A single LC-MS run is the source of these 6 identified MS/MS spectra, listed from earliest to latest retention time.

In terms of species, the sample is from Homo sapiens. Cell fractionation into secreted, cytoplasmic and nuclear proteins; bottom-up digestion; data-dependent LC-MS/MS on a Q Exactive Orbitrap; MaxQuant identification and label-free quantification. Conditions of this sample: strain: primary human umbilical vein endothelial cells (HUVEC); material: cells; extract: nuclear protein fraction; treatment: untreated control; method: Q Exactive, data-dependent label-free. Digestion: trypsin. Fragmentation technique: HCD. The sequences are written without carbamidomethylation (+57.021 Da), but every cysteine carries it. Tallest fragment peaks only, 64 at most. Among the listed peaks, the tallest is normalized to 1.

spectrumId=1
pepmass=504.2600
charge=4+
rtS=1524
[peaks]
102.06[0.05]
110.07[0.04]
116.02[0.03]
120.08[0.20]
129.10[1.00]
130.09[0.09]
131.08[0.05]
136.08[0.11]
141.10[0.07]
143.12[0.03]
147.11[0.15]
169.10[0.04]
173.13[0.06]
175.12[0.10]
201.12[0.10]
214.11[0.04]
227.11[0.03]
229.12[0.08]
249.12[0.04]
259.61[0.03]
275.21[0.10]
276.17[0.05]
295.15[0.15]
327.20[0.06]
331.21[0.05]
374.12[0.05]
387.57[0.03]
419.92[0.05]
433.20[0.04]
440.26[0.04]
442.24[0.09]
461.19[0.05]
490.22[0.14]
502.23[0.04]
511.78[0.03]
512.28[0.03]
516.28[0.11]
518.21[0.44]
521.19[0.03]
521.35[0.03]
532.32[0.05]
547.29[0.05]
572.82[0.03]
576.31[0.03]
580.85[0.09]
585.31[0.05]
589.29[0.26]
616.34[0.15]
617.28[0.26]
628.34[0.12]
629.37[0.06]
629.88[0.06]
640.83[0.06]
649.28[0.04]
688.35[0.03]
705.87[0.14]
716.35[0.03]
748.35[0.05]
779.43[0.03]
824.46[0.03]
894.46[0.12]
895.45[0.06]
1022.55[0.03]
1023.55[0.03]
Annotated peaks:
| m/z | ion |
|---|---|
| 102.06 | immonium E |
| 120.08 | immonium F |
| 129.10 | y1-H2O |
| 130.09 | y1-NH3 |
| 147.11 | y1 |
| 227.11 | b2-NH3 |
| 259.61 | b5++ |
| 275.21 | y2 |
| 374.12 | internal DEE |
| 433.20 | a4 |
| 461.19 | b4 |
| 490.22 | a5 |
| 511.78 | y8++ |
| 512.28 | y8++ M+1 |
| 518.21 | b5 |
| 521.19 | internal DEEF |
| 521.35 | y4 |
| 576.31 | y9-H2O++ |
| 585.31 | y9++ |
| 589.29 | a6 |
| 617.28 | b6 |
| 640.83 | y10-H2O++ |
| 688.35 | a7 |
| 716.35 | b7 |
| 779.43 | y6 |
| 894.46 | y7 |
| 1022.55 | y8 |
| 1023.55 | y8 M+1 |
Proposed sequence: SRGCGVVEFKDEEFVKK
Estimated confidence: fairly high
Precursor mass error: +5.9 ppm
Organism: Homo sapiens

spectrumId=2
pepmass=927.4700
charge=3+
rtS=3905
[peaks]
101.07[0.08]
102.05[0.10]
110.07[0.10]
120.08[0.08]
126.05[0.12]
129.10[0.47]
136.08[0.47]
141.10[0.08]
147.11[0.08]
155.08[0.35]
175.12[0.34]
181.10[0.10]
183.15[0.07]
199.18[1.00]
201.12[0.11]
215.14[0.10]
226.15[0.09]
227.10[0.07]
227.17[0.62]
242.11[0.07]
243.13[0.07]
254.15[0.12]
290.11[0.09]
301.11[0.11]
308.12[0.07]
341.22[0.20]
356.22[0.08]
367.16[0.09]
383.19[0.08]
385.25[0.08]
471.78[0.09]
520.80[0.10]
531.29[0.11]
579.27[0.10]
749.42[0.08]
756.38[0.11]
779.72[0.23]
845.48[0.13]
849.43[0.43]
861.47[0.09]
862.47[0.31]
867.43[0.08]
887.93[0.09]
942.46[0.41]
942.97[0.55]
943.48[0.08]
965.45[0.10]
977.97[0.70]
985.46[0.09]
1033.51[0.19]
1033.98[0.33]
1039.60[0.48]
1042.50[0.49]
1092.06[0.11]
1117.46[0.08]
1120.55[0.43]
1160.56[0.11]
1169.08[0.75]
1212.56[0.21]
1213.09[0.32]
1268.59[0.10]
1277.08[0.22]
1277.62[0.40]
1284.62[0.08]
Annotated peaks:
| m/z | ion |
|---|---|
| 101.07 | immonium Q |
| 102.05 | immonium E |
| 155.08 | internal PG |
| 175.12 | y1 |
| 199.18 | a2 |
| 215.14 | internal LE-CO |
| 227.17 | b2 |
| 242.11 | internal SPG |
| 243.13 | internal LE |
| 254.15 | internal PGV |
| 356.22 | b3 |
| 383.19 | internal PGVE |
| 385.25 | y3 |
| 756.38 | y14++ |
| 849.43 | y16++ |
| 942.46 | y18++ |
| 942.97 | y18++ M+1 |
| 977.97 | y19++ |
| 1033.51 | y20-H2O++ |
| 1033.98 | y20-NH3++ |
| 1042.50 | y20++ |
| 1092.06 | y21++ |
| 1120.55 | y22++ |
| 1160.56 | y23-NH3++ |
| 1169.08 | y23++ |
| 1212.56 | y24++ |
| 1268.59 | b13 |
Proposed sequence: LLESPGVEAGEGEAEKEEAGAQGRPLR isolated at M+1
Estimated confidence: fairly high
Organism: Homo sapiens

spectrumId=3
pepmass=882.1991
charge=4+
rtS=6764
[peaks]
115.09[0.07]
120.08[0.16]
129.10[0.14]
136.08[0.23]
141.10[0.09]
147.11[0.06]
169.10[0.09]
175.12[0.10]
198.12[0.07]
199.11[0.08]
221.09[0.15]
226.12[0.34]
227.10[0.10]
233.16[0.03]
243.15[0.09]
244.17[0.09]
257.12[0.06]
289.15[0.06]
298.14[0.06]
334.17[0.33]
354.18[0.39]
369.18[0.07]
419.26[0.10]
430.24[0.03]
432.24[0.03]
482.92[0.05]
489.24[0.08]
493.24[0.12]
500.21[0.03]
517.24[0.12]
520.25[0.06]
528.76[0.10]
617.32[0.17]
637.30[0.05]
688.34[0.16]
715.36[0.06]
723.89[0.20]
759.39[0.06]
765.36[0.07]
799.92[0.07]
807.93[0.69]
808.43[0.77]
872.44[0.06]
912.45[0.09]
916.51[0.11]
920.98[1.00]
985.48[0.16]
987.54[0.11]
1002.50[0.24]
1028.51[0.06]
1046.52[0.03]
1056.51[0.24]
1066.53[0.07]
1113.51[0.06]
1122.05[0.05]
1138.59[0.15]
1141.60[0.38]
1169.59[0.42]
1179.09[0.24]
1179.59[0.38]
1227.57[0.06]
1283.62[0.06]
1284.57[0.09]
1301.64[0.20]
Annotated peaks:
| m/z | ion |
|---|---|
| 120.08 | immonium F |
| 136.08 | immonium Y |
| 141.10 | internal PA-CO |
| 169.10 | internal PA |
| 175.12 | y1 |
| 198.12 | internal PQ-CO |
| 199.11 | internal EP-CO |
| 226.12 | internal PQ |
| 227.10 | internal EP |
| 257.12 | internal QQ |
| 298.14 | internal EPA |
| 354.18 | internal PQQ |
| 369.18 | internal APAE |
| 430.24 | y4 |
| 482.92 | y14+++ |
| 493.24 | b9++ |
| 517.24 | internal PQQY |
| 520.25 | b4 |
| 528.76 | b10++ |
| 688.34 | b6 |
| 723.89 | y14++ |
| 759.39 | y15++ |
| 807.93 | y16++ |
| 808.43 | y16++ M+1 |
| 916.51 | y9-H2O |
| 920.98 | y18++ |
| 985.48 | b9 |
| 1002.50 | y19++ |
| 1028.51 | a10 |
| 1056.51 | b10 |
| 1066.53 | y20++ |
| 1122.05 | y21-NH3++ |
| 1141.60 | a11 |
| 1169.59 | b11 |
| 1179.09 | y22++ |
| 1179.59 | y22++ M+1 |
Proposed sequence: SFREPAPAEALPQQYPEPAPAALCGPPPRAPSR
Estimated confidence: fairly high
Precursor mass error: +1.4 ppm
Organism: Homo sapiens

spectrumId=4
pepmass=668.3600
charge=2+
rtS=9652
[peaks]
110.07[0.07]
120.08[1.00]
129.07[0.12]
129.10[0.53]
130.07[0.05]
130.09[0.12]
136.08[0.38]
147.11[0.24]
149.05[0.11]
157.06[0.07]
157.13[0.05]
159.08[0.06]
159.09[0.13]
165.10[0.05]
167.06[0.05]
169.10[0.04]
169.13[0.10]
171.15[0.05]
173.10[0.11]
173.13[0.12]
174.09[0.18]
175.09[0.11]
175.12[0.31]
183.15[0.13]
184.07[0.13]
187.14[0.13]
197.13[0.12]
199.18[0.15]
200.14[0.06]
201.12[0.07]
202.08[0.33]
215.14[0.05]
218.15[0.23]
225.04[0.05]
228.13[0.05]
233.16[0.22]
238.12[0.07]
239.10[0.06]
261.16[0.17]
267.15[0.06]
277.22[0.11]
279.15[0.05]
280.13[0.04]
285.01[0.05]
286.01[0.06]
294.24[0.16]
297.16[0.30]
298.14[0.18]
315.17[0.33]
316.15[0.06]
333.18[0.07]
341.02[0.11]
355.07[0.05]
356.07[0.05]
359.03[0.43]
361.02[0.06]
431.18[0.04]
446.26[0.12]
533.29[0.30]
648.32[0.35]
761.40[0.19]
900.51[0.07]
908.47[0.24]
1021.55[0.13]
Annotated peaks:
| m/z | ion |
|---|---|
| 120.08 | immonium F |
| 129.10 | y1-H2O |
| 130.09 | y1-NH3 |
| 147.11 | y1 |
| 174.09 | a2 |
| 184.07 | b2-H2O |
| 200.14 | y2-H2O |
| 201.12 | y2-NH3 |
| 202.08 | b2 |
| 218.15 | y2 |
| 233.16 | internal LF-CO |
| 261.16 | internal LF |
| 297.16 | b3-H2O |
| 298.14 | b3-NH3 |
| 315.17 | b3 |
| 316.15 | y3-NH3 |
| 333.18 | y3 |
| 431.18 | internal N(+0.98)SLD |
| 446.26 | y4 |
| 533.29 | y5 |
| 648.32 | y6 |
| 761.40 | y7 |
| 908.47 | y8 |
| 1021.55 | y9 |
Proposed sequence: NSILFLN(+0.98)SLDAK
Estimated confidence: high
Precursor mass error: -2.0 ppm
Organism: Homo sapiens

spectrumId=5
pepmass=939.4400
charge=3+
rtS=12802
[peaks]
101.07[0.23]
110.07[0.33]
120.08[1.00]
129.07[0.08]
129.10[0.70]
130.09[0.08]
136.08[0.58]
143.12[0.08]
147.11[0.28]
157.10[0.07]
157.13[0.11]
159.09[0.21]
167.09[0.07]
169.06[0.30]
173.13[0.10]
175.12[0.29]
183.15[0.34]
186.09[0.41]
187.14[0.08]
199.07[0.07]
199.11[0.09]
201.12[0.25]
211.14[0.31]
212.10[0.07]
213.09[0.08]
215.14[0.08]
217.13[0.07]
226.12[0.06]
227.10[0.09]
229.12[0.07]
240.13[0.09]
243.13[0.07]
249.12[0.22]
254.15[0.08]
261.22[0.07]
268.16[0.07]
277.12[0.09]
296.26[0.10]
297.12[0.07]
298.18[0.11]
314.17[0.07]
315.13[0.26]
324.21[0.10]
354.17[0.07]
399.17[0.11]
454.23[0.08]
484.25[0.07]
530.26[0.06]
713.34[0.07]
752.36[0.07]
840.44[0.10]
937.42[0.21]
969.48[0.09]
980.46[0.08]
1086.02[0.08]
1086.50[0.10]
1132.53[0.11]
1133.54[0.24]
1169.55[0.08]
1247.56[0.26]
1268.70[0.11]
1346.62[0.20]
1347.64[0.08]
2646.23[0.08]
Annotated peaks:
| m/z | ion |
|---|---|
| 101.07 | immonium Q |
| 120.08 | immonium F |
| 129.10 | y1-H2O |
| 130.09 | y1-NH3 |
| 136.08 | immonium Y |
| 147.11 | y1 |
| 159.09 | immonium W |
| 169.06 | b2-NH3 |
| 173.13 | internal LS-CO |
| 183.15 | internal PL-CO |
| 186.09 | b2 |
| 201.12 | internal LS |
| 211.14 | internal PL |
| 213.09 | internal PD |
| 215.14 | internal EL-CO |
| 229.12 | internal Q(+0.98)V |
| 243.13 | internal EL |
| 297.12 | b3-H2O |
| 298.18 | internal PLS |
| 314.17 | internal ELA |
| 315.13 | b3 |
| 399.17 | internal PDW |
| 840.44 | y6 |
| 937.42 | y14++ |
| 969.48 | y7 |
| 1086.02 | y17++ |
| 1132.53 | y8 |
| 1247.56 | y9 |
| 1346.62 | y10 |
Proposed sequence: GQELAFPLSPDWQ(+0.98)VDYESYTWRK
Estimated confidence: fairly high
Precursor mass error: -5.2 ppm
Organism: Homo sapiens

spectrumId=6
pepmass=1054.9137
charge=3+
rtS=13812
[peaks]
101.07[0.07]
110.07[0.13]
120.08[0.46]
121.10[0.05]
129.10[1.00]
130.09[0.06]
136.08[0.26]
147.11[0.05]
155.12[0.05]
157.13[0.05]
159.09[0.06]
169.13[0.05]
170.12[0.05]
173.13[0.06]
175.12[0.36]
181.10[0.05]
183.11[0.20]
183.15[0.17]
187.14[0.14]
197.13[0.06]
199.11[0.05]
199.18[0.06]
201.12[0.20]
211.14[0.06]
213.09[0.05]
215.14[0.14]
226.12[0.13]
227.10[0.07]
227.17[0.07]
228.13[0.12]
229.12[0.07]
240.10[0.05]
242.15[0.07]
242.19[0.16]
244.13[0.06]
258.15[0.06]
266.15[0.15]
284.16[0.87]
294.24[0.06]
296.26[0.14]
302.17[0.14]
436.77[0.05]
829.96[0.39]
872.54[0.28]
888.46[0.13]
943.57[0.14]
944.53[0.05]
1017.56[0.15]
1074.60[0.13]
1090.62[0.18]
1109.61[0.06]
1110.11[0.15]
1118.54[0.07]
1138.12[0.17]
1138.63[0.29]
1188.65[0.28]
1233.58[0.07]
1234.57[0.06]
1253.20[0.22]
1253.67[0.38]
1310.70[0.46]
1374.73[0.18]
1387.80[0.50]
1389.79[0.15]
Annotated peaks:
| m/z | ion |
|---|---|
| 120.08 | immonium F |
| 173.13 | a2 |
| 175.12 | y1 |
| 181.10 | internal PT-H2O |
| 183.11 | b2-H2O |
| 183.15 | internal PI-CO |
| 187.14 | internal TL-CO |
| 197.13 | internal TL-H2O |
| 199.11 | internal PT |
| 199.18 | internal IL-CO |
| 201.12 | b2 |
| 211.14 | internal PI |
| 213.09 | internal DP |
| 215.14 | internal TL |
| 227.17 | internal IL |
| 228.13 | internal LN |
| 229.12 | internal ID |
| 242.15 | internal GAI |
| 242.19 | internal LK |
| 244.13 | internal KD |
| 284.16 | b3-H2O |
| 302.17 | b3 |
| 436.77 | y7++ |
| 829.96 | y14++ |
| 872.54 | y7 |
| 888.46 | b8 |
| 943.57 | y8 |
| 1017.56 | y17++ |
| 1090.62 | y9 |
| 1109.61 | y19++ |
| 1138.12 | y20++ |
| 1138.63 | y20++ M+1 |
| 1188.65 | y21++ |
| 1253.20 | y22++ |
| 1310.70 | y23++ |
| 1374.73 | y24++ |
| 1387.80 | y12 |
Proposed sequence: ISTLKDETGAIFIDRDPTVFAPILNFLR
Estimated confidence: high
Precursor mass error: +2.1 ppm
Organism: Homo sapiens